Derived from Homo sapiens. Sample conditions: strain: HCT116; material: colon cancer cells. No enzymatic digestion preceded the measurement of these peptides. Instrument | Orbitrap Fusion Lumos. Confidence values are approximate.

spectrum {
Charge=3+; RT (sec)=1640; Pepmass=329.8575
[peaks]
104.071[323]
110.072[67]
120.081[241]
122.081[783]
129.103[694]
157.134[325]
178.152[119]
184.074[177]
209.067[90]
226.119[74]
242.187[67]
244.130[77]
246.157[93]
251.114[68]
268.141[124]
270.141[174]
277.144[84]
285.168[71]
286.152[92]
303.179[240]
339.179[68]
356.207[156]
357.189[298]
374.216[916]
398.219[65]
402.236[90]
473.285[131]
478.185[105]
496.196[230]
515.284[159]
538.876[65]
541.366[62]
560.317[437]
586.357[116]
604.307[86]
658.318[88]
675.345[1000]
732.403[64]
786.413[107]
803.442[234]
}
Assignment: ALKDSVQRA
Conf.: 0.99
Close rivals: n/a
Mods: none
Formula: C41H74N14O14
Calculated monoisotopic mass: 986.5509 Da
Bonds covered: 6 of 8
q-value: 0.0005
From protein: Lysine-specific demethylase 5B (KDM5B, Q9UGL1)
Location: 1009-1017
Measured neutral mass: 986.551 Da
Fragment assignments: 675.345 [y6], 374.216 [y3], 560.317 [y5], 157.134 [a2], 357.189 [y3-NH3], 803.442 [y7], 515.284 [b5], 356.207 [y3-H2O], 473.285 [y4], 786.413 [y7-NH3], 246.157 [y2], 658.318 [y6-NH3], 244.130 [internal KD], 285.168 [internal QR], 242.187 [internal LK]